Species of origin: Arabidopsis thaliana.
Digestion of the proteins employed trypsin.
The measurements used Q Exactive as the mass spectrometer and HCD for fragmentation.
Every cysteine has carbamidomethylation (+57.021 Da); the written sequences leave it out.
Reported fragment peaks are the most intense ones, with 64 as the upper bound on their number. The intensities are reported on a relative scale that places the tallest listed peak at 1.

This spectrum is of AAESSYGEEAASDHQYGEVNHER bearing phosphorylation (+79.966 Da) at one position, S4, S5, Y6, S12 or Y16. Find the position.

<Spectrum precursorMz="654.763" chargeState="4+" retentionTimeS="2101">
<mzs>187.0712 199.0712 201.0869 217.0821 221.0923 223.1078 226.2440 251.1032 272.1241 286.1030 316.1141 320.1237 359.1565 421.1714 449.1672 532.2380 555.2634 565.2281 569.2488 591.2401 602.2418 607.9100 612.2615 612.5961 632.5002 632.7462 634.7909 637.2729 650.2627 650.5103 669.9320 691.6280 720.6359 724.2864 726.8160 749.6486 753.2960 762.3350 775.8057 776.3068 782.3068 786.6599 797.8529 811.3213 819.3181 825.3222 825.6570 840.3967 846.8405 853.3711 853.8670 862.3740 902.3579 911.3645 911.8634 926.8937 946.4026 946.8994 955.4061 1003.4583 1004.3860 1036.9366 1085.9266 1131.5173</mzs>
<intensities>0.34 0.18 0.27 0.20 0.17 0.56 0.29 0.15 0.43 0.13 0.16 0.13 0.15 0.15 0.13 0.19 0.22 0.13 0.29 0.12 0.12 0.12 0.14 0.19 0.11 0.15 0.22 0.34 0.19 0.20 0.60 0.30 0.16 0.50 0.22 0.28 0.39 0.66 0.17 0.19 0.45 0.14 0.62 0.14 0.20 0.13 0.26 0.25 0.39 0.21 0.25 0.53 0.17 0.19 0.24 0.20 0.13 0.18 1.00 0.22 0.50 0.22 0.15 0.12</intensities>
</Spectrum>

The fragment evidence, y10(2+) at 634.7909, y8 at 1003.4583 and y9 at 1131.5173, agrees with S12 but not with Y16. The modification must be on S12, not on Y6, to fit y17(3+) at 669.9320, y14(2+) at 846.8405 and y17(2+) at 1004.3860. Fits S12, not S5: y17(3+) at 669.9320, y18(3+) at 724.2864 and y17(2+) at 1004.3860. Site assignment: S12 (AAESSYGEEAAS[+79.9663]DHQYGEVNHER).

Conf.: 99%
Fragment assignments: int GE (187.07), int ES-H2O (199.07), int AE (201.09), int ES (217.08), int YG (221.09), int SY-CO (223.11), int SY (251.10), b3 (272.12), int GEE (316.11), b4 (359.16), y4 (555.26), b6-H2O (591.24), y15(3+) (607.91), y10(2+) (634.79), p-H2O(4+) (650.26), p-NH3(4+) (650.51), y17(3+) (669.93), y18(3+) (724.29), y12-H3PO4(2+) (726.82), y19(3+) (753.30), y13-H3PO4(2+) (762.34), y12(2+) (775.81), y12(2+) iso1 (776.31), y20(3+) (782.31), y14-H3PO4(2+) (797.85), y13(2+) (811.32), y21(3+) (825.32), y21(3+) iso1 (825.66), y7 (840.40), y14(2+) (846.84), y15-H3PO4(2+) (862.37), y15-H2O(2+) (902.36), y15(2+) (911.36), y15(2+) iso1 (911.86), y16-H3PO4(2+) (926.89), y17-H3PO4(2+) (955.41), y8 (1003.46), y17(2+) (1004.39), y18-H3PO4(2+) (1036.94), y18(2+) (1085.93), y9 (1131.52)